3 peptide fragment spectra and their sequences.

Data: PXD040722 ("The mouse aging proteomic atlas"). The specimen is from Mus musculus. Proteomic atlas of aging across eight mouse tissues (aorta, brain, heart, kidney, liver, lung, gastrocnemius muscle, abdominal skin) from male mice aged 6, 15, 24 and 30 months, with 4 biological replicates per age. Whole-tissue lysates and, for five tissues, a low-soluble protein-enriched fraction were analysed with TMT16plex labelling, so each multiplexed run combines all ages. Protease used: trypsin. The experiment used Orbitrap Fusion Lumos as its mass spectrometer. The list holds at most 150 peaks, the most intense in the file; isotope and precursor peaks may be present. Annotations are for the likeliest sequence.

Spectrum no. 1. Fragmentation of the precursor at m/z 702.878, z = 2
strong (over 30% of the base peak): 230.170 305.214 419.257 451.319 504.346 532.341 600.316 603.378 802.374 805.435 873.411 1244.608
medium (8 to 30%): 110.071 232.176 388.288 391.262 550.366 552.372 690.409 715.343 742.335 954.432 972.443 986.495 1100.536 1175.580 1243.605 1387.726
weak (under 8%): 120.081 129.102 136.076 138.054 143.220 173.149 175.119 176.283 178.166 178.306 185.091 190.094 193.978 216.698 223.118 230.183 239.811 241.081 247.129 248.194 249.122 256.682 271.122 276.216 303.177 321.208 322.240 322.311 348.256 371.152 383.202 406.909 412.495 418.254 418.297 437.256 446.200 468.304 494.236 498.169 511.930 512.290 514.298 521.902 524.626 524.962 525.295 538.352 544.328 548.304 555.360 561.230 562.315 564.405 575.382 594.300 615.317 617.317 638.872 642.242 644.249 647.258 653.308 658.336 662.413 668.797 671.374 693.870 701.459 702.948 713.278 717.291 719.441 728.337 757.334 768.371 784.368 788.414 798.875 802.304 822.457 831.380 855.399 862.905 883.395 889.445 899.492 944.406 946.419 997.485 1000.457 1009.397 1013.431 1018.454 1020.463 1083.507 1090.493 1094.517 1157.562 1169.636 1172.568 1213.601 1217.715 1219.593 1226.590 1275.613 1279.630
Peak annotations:
y1: 451.319
y2: 600.316
y3: 715.343
y4: 802.374
y5: 873.411
y6: 986.495
b1: 419.257
b2: 532.341
b3: 603.378
b4: 690.409
b5: 805.435
b6: 954.432
y4-H2O: 784.368
y5-H2O: 855.399
b5-NH3: 788.414
a1: 391.262
a2: 504.346
a3: 575.382
a4: 662.413
precursor-H2O++: 693.870
tag ion: 305.214
Best candidate: [+304.2071]-NIASDC[+45.9877]K[+304.2071]
Reliability: 0.90
Taxon: Mus musculus

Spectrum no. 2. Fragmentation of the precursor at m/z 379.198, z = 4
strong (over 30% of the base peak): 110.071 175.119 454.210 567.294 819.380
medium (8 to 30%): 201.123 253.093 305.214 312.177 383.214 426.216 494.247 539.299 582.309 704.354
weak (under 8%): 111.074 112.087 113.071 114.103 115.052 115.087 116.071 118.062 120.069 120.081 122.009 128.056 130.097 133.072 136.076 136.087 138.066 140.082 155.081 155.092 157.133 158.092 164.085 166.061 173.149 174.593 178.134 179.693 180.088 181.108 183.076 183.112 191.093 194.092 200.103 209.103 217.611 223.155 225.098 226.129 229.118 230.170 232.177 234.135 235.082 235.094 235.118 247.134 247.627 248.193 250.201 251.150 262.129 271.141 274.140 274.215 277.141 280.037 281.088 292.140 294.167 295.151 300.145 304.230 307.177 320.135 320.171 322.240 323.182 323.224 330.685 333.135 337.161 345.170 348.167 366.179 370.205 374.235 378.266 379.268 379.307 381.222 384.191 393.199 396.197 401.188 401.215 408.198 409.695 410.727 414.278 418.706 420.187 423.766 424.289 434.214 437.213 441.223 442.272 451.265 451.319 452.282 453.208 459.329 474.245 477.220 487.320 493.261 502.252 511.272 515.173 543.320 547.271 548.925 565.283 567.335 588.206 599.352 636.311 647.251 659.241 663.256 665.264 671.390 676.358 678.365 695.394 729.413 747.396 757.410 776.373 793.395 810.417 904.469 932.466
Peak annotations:
y1: 175.119
y2: 312.177
y3: 383.214
y4: 511.272
y5: 582.309
y6: 695.394
y7: 810.417
y8++: 474.245
b1: 454.210
b2: 567.294
b3: 704.354
b4: 819.380
b5: 932.466
b6++: 502.252
y1-NH3: 158.092
y2-H2O: 294.167
y2-NH3: 295.151
y4-H2O: 493.261
y4-NH3: 494.247
y4-NH3++: 247.627
y5-NH3: 565.283
y6-NH3: 678.365
y7-NH3: 793.395
b4-H2O++: 401.188
a1: 426.216
a2: 539.299
a3: 676.358
a5: 904.469
AH-CO internal: 181.108
AQ internal: 200.103
DI-CO internal: 201.123
AH internal: 209.103
LH-CO internal: 223.155
HD-CO internal: 225.098
DI internal: 229.118
LH internal: 251.150
HD internal: 253.093
AQA internal: 271.141
QAH internal: 337.161
LHD internal: 366.179
AQAH internal: 408.198
HDIA internal: 437.213
immonium H: 110.071
immonium R-NH3: 112.087
tag ion: 305.214
immonium H isotope: 111.074
Best candidate: [+304.2071]-C[+45.9877]LHDIAQAHR
Reliability: 0.90
Taxon: Mus musculus

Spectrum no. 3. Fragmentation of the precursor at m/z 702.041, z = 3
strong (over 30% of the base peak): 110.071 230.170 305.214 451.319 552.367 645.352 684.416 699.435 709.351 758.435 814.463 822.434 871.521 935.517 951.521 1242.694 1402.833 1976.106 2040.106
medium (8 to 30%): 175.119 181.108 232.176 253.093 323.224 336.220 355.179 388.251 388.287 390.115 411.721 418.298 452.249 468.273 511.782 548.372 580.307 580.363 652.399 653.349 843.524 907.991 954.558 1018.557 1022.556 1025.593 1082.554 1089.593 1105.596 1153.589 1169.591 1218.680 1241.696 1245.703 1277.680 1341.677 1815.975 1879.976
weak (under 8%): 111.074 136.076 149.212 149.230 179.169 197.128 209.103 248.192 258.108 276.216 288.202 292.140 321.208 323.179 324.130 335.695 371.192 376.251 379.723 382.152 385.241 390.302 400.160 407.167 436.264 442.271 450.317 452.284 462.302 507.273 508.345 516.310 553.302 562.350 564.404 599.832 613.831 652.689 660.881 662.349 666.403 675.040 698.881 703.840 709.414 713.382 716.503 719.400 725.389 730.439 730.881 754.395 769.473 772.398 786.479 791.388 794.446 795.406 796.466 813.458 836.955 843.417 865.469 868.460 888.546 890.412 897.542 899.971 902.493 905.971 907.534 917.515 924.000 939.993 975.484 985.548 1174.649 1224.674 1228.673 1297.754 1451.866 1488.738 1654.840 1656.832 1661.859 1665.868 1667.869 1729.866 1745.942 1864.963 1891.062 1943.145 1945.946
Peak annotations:
y1: 451.319
y2: 552.367
y3: 699.435
y4: 814.463
y5: 951.521
y6: 1022.556
y6++: 511.782
y7: 1169.591
b1: 452.249
b2: 580.307
b3: 709.351
b4: 822.434
b5: 935.517
b6: 1082.554
b7: 1153.589
y7-CH4SO: 1105.596
y8-CH4SO: 1218.680
y10-NH3++: 754.395
b2-CH4SO: 516.310
b3-CH4SO: 645.352
b4-CH4SO: 758.435
b5-CH4SO: 871.521
b5-H2O: 917.515
b6-CH4SO: 1018.557
b7-CH4SO: 1089.593
b9-CH4SO: 1341.677
b10-CH4SO: 1488.738
AHD internal: 324.130
QEL internal: 371.192
HDF internal: 400.160
immonium H: 110.071
tag ion: 305.214
immonium H isotope: 111.074
Best candidate: [TMTpro]-M[Oxidation]QELLM[Oxidation]AHDFTK[TMTpro]
Reliability: 0.99
Taxon: Mus musculus
Stretches of unproven order: none